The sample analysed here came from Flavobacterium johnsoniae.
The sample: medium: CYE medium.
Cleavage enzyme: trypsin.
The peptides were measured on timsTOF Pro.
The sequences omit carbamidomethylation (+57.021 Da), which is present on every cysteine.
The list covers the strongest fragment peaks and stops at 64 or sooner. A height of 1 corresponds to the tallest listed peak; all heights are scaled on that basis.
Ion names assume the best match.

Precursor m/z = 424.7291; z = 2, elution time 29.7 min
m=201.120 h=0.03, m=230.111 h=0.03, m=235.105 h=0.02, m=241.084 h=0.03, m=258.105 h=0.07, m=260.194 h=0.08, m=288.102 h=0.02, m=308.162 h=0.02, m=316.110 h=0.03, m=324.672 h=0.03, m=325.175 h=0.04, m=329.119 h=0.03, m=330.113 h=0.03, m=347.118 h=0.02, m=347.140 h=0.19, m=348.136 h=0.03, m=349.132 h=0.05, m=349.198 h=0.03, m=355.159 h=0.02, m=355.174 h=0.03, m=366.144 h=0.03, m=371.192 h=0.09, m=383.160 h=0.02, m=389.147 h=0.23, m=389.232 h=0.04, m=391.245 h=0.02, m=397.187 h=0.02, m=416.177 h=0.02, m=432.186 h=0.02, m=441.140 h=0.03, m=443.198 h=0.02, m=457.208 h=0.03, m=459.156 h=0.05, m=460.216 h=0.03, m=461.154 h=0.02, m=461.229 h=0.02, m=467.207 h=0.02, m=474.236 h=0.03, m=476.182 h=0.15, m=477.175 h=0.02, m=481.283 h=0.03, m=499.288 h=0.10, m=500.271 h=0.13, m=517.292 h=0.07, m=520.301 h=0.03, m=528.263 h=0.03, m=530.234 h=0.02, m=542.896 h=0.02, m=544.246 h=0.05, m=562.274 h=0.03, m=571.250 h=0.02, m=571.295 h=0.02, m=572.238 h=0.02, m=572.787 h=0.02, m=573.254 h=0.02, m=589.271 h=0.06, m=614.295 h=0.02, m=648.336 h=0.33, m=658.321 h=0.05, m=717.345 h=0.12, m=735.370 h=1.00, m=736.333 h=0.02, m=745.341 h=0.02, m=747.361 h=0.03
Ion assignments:
mz,ion
260.194,y2 +IK
389.232,y3 +E
517.292,y4 +Q
648.336,y5 +M
324.672,y5++
735.370,y6 +S
201.120,b2 +LS
460.216,b4 +MQ
589.271,b5 +E
499.288,y4-H2O
500.271,y4-NH3
717.345,y6-H2O
443.198,b4-NH3
571.250,b5-H2O
572.238,b5-NH3
230.111,int(QE-CO)
258.105,int(QE)
371.192,int(QEI)
389.147,int(MQE)
Likeliest peptide: LSMQEIK
Est. probability: 0.98
Precursor mass error: -4.3 ppm; Share of listed intensity explained: 62%; Backbone bonds with an ion: 5 of 6; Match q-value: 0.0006; Residues whose order the peaks leave open: I6-K7